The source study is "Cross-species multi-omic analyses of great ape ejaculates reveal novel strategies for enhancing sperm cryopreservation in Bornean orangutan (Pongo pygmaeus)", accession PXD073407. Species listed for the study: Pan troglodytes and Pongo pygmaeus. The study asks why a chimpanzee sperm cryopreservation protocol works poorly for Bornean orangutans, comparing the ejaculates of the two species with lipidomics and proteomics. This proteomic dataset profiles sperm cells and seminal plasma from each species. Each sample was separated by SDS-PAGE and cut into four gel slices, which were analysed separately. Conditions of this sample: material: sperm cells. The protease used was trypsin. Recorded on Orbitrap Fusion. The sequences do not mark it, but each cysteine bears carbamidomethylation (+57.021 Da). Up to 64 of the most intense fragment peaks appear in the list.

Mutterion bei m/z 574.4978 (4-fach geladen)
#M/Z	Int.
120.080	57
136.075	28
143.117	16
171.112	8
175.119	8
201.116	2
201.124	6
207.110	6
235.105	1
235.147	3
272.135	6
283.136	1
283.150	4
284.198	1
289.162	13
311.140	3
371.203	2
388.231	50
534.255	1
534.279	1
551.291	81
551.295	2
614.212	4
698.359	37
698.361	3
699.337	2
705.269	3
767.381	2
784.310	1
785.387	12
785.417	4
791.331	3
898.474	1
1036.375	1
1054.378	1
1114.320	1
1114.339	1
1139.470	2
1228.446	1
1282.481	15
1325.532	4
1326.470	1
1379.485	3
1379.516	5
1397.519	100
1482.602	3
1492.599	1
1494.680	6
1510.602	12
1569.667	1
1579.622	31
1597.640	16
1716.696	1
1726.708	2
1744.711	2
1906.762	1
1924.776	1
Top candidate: AVISPDGECSIDDLSFYVNR and a calcium ion in place of two protons (+37.947 Da), position not fixed by the fragments
Confidence in the match: 90%
Observed mass: 2293.962 Da
What each peak is:
120.080: Imm-F
136.075: Imm-Y
143.117: a2
171.112: b2
175.119: y1
201.124: IS internal
272.135: y2-17
284.198: b3
289.162: y2
311.140: FY internal
371.203: y3-17
388.231: y3
551.295: y4
698.361: y5
767.381: y6-18
785.387: y6
898.474: y7
1036.375: b10-18
1054.378: b10
1282.481: b12
1379.516: b13-18
1397.519: b13
1482.602: a14
1492.599: b14-18
1510.602: b14
1579.622: b15-18
1597.640: b15
1726.708: b16-18
1744.711: b16
1906.762: y16-18
1924.776: y16